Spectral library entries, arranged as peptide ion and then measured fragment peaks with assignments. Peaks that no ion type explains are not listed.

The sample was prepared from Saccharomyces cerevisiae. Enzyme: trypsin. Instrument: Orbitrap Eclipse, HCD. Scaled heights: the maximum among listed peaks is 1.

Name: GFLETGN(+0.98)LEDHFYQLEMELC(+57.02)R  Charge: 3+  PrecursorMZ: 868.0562
175.118=0.11 "y1"
177.101=0.63 "a2"
205.096=0.50 "b2"
215.138=0.19 "internal-LE-CO"
243.133=0.35 "internal-LE"
318.180=0.40 "b3"
405.212=0.23 "internal-YQL"
448.231=0.19 "y3"
577.275=0.14 "y4"
708.316=0.28 "y5"
763.353=0.09 "y11^2"
763.858=0.14 "y11^2 iso1"
837.357=0.31 "y6"
885.383=0.08 "y13^2"
885.882=0.15 "y13^2 iso1"
941.922=0.25 "y14^2"
942.428=0.41 "y14^2 iso1"
950.443=0.32 "y7"
999.446=0.29 "y15^2"
1019.425=0.08 "y16-NH3^2"
1027.951=0.37 "y16^2"
1028.451=0.69 "y16^2 iso1"
1061.468=0.10 "y8-NH3"
1069.449=0.09 "b18-NH3^2"
1069.973=0.17 "y17-NH3^2"
1078.479=1.00 "y17^2"
1125.496=0.15 "b19-H2O^2"
1125.981=0.08 "b19-NH3^2"
1133.990=0.16 "y18-H2O^2"
1134.491=0.29 "b19^2"
1142.997=0.21 "y18^2"
1143.495=0.51 "y18^2 iso1"
1241.564=0.43 "y9"
1388.657=0.32 "y10"
1525.680=0.11 "y11"
1640.729=0.09 "y12"
Reliability: high, 98%

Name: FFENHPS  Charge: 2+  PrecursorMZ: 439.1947
203.102=0.37 "y2"
267.148=1.00 "a2"
295.142=0.12 "b2"
322.150=0.15 "y3-H2O"
340.162=0.24 "y3"
363.140=0.42 "internal-ENH-H2O"
381.151=0.74 "internal-ENH"
528.221=0.38 "internal-FENH"
565.236=0.34 "y5-H2O"
583.249=0.44 "y5"
730.313=0.67 "y6"
Reliability: fairly high, 95%

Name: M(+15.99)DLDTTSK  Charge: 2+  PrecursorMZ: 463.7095
234.144=0.48 "y2"
263.068=0.22 "b2"
335.188=0.13 "y3"
376.155=0.18 "b3"
431.710=1.00 "parent-CH4SO^2"
436.240=0.39 "y4"
455.190=0.14 "parent-NH3^2"
551.265=0.79 "y5"
664.347=0.43 "y6"
779.371=0.29 "y7"
Reliability: high, 99%

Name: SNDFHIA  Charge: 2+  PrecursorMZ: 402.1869
174.086=0.07 "a2"
185.055=0.23 "b2-NH3"
202.082=0.31 "b2"
203.137=0.11 "y2"
317.107=0.09 "b3"
340.197=0.36 "y3"
398.217=0.23 "internal-FHI"
400.160=1.00 "internal-DFH"
487.268=0.20 "y4"
513.244=0.18 "internal-DFHI"
514.206=0.20 "internal-NDFH"
584.212=0.18 "b5-NH3"
602.287=0.10 "y5"
699.308=0.23 "y6-NH3"
Reliability: fairly high, 95%

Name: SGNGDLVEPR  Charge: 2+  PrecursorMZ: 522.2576
158.092=0.15 "y1-NH3"
175.117=0.10 "y1"
255.143=0.10 "y2-NH3"
272.171=1.00 "y2"
316.126=0.08 "b4"
401.213=0.48 "y3"
414.125=0.15 "b5-NH3"
500.281=0.80 "y4"
613.364=0.64 "y5"
728.388=0.35 "y6"
785.413=0.68 "y7"
882.425=0.11 "y8-NH3"
899.450=0.12 "y8"
939.444=0.11 "y9-NH3"
Reliability: high, 99%